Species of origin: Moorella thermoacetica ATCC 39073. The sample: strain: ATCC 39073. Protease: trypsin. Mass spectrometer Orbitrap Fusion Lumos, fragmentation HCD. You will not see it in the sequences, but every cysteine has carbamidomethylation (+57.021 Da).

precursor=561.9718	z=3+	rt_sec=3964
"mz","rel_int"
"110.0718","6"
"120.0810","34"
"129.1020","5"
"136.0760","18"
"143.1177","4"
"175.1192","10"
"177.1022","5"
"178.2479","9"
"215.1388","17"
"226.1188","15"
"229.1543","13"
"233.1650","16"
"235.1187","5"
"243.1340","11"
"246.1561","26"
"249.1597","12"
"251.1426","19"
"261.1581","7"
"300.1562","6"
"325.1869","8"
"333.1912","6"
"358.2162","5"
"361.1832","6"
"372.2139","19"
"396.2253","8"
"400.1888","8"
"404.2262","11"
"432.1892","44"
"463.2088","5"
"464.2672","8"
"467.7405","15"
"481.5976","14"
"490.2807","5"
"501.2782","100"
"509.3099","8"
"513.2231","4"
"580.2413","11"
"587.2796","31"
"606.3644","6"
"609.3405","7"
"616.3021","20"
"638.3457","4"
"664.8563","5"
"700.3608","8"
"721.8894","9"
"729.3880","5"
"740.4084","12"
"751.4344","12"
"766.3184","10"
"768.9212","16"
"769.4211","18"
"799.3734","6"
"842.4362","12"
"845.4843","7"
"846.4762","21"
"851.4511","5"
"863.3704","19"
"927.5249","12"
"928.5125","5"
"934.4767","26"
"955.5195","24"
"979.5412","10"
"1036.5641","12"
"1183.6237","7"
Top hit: FGPMRPVGLIDPATGR
How sure: 99%
Modified residues: none | Chemical formula: C75H122N22O20S | Monoisotopic mass: 1682.8926 Da | Cleavages seen: 9 of 15 | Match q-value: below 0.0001 | Measured neutral mass: 1682.894 Da | Residues the ladder does not order: P3-G8, T14-G15
Marked peaks: {"imm(F)": 120.0810, "y1": 175.1192, "a2": 177.1022, "y5++": 251.1426, "y3": 333.1912, "y4": 404.2262, "y5": 501.2782, "y6": 616.3021, "int. PMRPVG": 638.3457, "y7": 729.3880, "y14++": 740.4084, "y15++": 768.9212, "y15++ 13C": 769.4211, "b8": 842.4362, "a9": 927.5249, "b9": 955.5195, "b11": 1183.6237}